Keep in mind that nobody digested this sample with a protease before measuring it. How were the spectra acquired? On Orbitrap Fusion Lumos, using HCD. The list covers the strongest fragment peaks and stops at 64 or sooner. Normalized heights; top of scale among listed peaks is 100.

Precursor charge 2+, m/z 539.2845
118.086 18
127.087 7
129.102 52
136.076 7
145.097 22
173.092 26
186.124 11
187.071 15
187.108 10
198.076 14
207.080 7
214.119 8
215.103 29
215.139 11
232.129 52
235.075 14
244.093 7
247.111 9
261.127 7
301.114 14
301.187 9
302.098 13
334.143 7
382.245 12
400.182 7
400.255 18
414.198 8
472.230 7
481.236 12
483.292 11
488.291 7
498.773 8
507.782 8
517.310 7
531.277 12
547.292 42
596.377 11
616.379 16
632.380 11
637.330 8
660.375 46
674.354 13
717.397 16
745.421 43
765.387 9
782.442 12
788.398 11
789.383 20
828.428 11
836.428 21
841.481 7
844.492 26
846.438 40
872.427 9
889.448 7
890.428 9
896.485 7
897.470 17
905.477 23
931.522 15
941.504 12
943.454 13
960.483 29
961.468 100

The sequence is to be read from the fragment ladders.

A precursor at m/z 539.2845 with charge 2+ means a neutral mass of 1076.554 Da.

Series: y; read from: C-terminus; start: water plus a proton (19.018):
y1 118.086: +99.068 = V
y2 232.129: +114.043 = N
y ion 531.277: +299.148 = a gap that could be L/I + W
y ion 905.477: +374.200 = a gap, left open
Last y -> MH+ (whole peptide): 172.08 = a gap that could be A + T

The b ions, taken from the N-terminus, build up from a proton (1.007):
b2 173.092: +172.085 = a gap that could be A + T
b3 301.187: +128.095 = K
b4 400.255: +99.068 = V
b5 547.292: +147.037 = M(+15.99)
b6 660.375: +113.083 = L/I
b7 717.397: +57.022 = G
b8 846.438: +129.041 = E
b9 960.483: +114.045 = N
Step from the final b ion to the whole peptide (MH+ - H2O): 99.07 = V

The steps fix {172.085}KVM(ox)LGENV, where a mass stands for residues that they leave open. L = Leu or Ile.

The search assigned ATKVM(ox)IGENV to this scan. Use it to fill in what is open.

AT accounts for the 172.085 gap (calc. 172.085).
Whole peptide: calculated 1076.554 Da, measured 1076.554.

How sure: 0.99
Annotated peaks:
y1	118.086
a2	145.097
b2	173.092
y2-18	214.119
y2-17	215.103
y2	232.129
GEN internal	301.114
b3	301.187
b4-18	382.245
y4-18	400.182
b4	400.255
IGEN internal	414.198
b9-17^2	472.230
b5-64	483.292
KVM(ox)I internal	488.291
y5	531.277
b5	547.292
b6-64	596.377
a6	632.380
b6	660.375
b7	717.397
b8-64	782.442
b8-18	828.428
y8-64	841.481
b8	846.438
b9-64	896.485
y8	905.477
b9-17	943.454
b9	960.483